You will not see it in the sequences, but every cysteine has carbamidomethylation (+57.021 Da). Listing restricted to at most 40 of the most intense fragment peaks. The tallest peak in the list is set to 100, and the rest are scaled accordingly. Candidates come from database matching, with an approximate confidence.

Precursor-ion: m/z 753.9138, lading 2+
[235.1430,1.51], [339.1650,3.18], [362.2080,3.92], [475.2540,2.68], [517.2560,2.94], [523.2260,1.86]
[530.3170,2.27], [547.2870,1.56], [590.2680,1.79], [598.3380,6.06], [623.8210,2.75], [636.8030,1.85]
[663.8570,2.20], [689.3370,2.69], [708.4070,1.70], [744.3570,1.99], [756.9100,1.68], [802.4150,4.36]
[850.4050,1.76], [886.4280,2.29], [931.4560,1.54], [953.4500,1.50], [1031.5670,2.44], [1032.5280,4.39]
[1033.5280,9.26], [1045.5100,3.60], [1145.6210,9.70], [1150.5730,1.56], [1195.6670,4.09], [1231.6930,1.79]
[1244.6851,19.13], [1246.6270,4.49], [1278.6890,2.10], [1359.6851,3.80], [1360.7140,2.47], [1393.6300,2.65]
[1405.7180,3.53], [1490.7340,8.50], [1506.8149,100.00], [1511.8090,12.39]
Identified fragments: 235.1430 is a2; 362.2080 is b3; 1032.5280 is y8; 1145.6210 is y9; 1244.6851 is y10; 1360.7140 is b11; 1506.8149 is prec
Top candidate: YVVLPRPVCFEK
Probability: 0.90
PTMs: only the fixed ones
Monoisotopic mass: 1505.8065 Da
Share of listed intensity explained: 56%
Protein match: Laminin subunit beta-1 (LAMB1, P07942)
Protein positions: 663-674

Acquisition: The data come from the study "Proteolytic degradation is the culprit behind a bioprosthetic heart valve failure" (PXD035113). Source species: Homo sapiens. Proteins were subjected to digestion with trypsin. The instrument in this experiment was maXis.